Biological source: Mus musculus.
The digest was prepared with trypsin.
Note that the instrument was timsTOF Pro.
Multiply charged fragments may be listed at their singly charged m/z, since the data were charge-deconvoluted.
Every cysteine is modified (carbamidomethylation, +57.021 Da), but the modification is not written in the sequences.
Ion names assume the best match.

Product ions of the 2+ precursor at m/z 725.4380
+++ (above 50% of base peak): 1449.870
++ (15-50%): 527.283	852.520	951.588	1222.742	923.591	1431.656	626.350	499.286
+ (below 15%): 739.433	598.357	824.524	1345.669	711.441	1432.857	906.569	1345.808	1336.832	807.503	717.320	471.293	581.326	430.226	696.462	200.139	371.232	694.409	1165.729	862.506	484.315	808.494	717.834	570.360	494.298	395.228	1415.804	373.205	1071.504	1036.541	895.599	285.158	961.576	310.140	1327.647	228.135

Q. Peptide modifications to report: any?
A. Yes, it bears hydroxyisobutyrylation on K4.

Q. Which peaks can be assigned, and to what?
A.
| m/z | ion |
|---|---|
| 200.139 | a2 |
| 228.135 | b2 |
| 285.158 | b3 |
| 371.232 | int. GK[hydroxyisobutyryl]V |
| 373.205 | y3 |
| 430.226 | y4 |
| 471.293 | a4 |
| 484.315 | int. IGK[hydroxyisobutyryl]V |
| 499.286 | b4 |
| 527.283 | y5 |
| 570.360 | a5 |
| 581.326 | b5-17 |
| 598.357 | b5 |
| 626.350 | y6 |
| 694.409 | b6-17 |
| 711.441 | b6 |
| 739.433 | y7 |
| 807.503 | b7-17 |
| 824.524 | b7 |
| 852.520 | y8 |
| 895.599 | a8 |
| 906.569 | b8-17 |
| 923.591 | b8 |
| 951.588 | y9 |
| 1165.729 | y10 |
| 1222.742 | y11 |
| 1449.870 | p |

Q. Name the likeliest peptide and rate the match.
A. NIGK[hydroxyisobutyryl]VLLVPGPEK (confidence 0.90)

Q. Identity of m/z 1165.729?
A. m/z 1165.729 represents y10, namely the last 10 residues (KVLLVPGPEK), charge 1+.

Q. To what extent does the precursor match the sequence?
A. theoretical_mz=725.4374; error=+0.8 ppm.